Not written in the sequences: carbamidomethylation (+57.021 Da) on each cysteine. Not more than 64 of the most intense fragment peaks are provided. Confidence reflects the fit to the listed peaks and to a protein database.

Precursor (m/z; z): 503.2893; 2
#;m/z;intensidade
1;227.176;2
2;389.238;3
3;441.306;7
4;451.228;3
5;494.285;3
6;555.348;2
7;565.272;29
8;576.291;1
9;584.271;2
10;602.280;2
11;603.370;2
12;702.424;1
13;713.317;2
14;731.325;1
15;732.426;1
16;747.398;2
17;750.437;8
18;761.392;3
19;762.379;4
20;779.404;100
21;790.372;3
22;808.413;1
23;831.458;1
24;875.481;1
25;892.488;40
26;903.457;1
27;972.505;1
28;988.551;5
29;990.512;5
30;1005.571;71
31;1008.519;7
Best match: IIK[hydroxyisobutyryl]NFER (confidence 0.90)
Mods: hydroxyisobutyrylation on K3
Calculated mass: 1004.5655 Da
Precursor mass error: -1.4 ppm
Matched intensity: 84%
Cleavages seen: 6 of 6
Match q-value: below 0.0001
Protein match: NADP-dependent malic enzyme (Me1, P06801)
Position in protein: 58-64
Protein's organism: Mus musculus
Neutral mass: 1004.564 Da
Order not shown by the fragments: none
Peaks accounted for:
451.228 y3
565.272 y4
779.404 y5
892.488 y6
227.176 b2
441.306 b3
555.348 b4
702.424 b5
831.458 b6
761.392 y5-H2O
762.379 y5-NH3
494.285 precursor-H2O^2+
1005.571 precursor

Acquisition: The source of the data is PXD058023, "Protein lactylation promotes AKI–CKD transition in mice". Organism(s): Mus musculus. The sample: material: kidney. Enzymatic digestion was performed using trypsin. Spectra from timsTOF Pro. Where isotope peaks gave a fragment's charge, it was converted to its singly charged m/z.